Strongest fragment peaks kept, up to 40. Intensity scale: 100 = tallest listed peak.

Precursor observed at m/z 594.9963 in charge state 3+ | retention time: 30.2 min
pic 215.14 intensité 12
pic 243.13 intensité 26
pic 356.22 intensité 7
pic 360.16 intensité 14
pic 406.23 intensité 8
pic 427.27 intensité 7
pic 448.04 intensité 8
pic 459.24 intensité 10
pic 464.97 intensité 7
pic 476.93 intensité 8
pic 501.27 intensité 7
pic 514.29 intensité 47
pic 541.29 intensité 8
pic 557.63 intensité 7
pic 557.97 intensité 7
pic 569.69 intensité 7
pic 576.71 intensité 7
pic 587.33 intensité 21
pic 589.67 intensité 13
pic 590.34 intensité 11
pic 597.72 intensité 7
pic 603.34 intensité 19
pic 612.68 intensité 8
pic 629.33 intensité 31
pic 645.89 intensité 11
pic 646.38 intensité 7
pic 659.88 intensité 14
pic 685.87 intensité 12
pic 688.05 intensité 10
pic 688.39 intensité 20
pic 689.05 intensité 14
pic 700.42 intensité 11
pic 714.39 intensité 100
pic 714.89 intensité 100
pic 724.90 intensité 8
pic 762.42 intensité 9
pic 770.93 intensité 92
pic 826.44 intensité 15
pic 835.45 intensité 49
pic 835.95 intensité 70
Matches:
1) IEIGLAKDDQLKVHGF, 99%
Formula: C81H131N21O24 | Calculated mass: 1781.9676 Da | Protein's organism: Mus musculus | Observed mass: 1781.967 Da
Marked peaks: 714.89 = y(13)^2 isotope | 714.39 = y(13)^2 | 770.93 = y(14)^2 | 835.95 = y(15)^2 isotope | 835.45 = y(15)^2 | 514.29 = y(14)^3 | 629.33 = y(11)^2 | 243.13 = b(2) | 587.33 = y(5) | 826.44 = y(15)-H2O^2 | 360.16 = y(3) | 685.87 = y(12)^2 | 215.14 = a(2) | 700.42 = y(6) | 459.24 = y(4) | 762.42 = y(14)-NH3^2 | 406.23 = y(7)-NH3^2 | 356.22 = b(3)

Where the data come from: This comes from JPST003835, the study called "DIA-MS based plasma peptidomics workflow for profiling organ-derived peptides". Taxonomy: Mus musculus. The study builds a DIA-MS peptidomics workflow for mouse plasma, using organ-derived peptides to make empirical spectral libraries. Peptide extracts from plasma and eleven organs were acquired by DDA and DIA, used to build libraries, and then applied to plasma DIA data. Keep in mind that nobody digested this sample with a protease before measuring it. These spectra were measured on timsTOF HT.